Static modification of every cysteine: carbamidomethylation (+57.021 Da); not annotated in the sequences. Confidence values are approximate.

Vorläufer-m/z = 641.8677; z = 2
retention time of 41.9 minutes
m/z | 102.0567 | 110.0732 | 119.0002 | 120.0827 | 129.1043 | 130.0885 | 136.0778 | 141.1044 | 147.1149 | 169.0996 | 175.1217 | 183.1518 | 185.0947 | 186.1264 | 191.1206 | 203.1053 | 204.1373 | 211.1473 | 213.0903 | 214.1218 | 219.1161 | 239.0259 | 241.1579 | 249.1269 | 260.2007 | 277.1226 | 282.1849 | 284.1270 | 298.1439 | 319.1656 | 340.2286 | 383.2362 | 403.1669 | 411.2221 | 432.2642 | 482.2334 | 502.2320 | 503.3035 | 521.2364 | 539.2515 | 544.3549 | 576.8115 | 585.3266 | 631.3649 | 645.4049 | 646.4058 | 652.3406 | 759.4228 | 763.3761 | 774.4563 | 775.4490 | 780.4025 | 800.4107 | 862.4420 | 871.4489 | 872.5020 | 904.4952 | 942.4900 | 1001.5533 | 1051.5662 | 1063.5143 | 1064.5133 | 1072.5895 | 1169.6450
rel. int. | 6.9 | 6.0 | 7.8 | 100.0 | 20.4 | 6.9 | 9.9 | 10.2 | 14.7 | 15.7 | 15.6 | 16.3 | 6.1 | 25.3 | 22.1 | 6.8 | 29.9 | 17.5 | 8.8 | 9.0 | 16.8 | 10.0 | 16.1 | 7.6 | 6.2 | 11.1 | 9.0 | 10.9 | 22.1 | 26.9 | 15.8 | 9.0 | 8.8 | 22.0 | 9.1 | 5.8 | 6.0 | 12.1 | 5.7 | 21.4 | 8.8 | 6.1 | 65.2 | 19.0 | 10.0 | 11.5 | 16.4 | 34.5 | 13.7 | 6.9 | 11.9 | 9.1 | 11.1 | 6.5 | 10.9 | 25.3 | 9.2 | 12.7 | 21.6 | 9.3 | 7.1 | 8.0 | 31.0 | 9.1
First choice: LPAEIQQASGIR
Certainty: very strong
Modified residues: none
Chemical formula: C55H95N17O18
Theoretical neutral mass: 1281.7041 Da
Mass error: +13.0 ppm
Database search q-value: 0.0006
Order not shown by the fragments: S9-I11
Fragment ions:
102.0567: imm. E
175.1217: y1
183.1518: a2
211.1473: b2
282.1849: b3
298.1439: internal PAE
432.2642: y4
503.3035: y5
576.8115: y11-NH3++
585.3266: y11++
631.3649: y6
759.4228: y7
872.5020: y8
1001.5533: y9
1072.5895: y10
1169.6450: y11

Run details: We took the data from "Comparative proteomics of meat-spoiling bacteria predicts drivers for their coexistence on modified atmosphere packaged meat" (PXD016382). The sample: material: bacterial cells; medium: meat simulation medium; time: exponential growth phase. Enzymatic digestion was performed using trypsin. MS/MS on Q Exactive HF-X, fragmentation by HCD.